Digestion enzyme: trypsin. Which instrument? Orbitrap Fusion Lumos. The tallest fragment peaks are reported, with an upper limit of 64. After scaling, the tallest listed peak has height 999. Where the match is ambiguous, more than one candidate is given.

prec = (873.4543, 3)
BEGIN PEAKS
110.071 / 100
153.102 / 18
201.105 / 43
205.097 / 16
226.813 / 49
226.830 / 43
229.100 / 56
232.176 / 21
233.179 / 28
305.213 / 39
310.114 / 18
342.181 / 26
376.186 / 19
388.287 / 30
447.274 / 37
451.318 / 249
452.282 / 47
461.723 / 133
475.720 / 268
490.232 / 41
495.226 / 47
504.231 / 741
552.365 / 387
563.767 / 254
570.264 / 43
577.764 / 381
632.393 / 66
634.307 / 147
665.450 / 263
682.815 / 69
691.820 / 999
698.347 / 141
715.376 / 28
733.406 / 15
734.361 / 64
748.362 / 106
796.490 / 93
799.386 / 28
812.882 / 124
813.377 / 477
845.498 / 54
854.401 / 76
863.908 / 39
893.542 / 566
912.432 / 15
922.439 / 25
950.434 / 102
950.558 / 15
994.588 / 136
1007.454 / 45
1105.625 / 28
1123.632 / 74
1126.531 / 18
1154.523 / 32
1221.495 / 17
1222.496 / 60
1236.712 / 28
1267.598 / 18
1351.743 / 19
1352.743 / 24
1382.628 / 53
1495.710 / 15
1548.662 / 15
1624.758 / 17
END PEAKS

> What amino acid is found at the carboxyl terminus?
It is lysine (K).

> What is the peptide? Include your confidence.
  [TMTpro]-FMDDHGFLDIETPMLTK[TMTpro], probability 0.99

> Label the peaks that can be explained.
110.071: imm H
201.105: int PM-CO
205.097: int GF
229.100: int PM
305.213: tag ion
310.114: int DHG
342.181: int PML
376.186: int FLD
447.274: y5^2+
451.318: y1
452.282: b1
475.720: b5^2+
495.226: b6-H2O^2+
504.231: b6^2+
552.365: y2
577.764: b7^2+
634.307: b8^2+
665.450: y3
682.815: b9-H2O^2+
691.820: b9^2+
698.347: b3
748.362: b10^2+
796.490: y4
812.882: b11^2+
813.377: b4
854.401: b12-H2O^2+
893.542: y5
922.439: a5
950.434: b5
994.588: y6
1007.454: b6
1105.625: y7-H2O
1123.632: y7
1126.531: a7
1154.523: b7
1236.712: y8
1267.598: b8
1351.743: y9
1352.743: y9 isotope
1382.628: b9
1495.710: b10
1624.758: b11

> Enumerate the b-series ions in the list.
b1, b3, b4, b5, b6, b7, b8, b9, b10 and b11.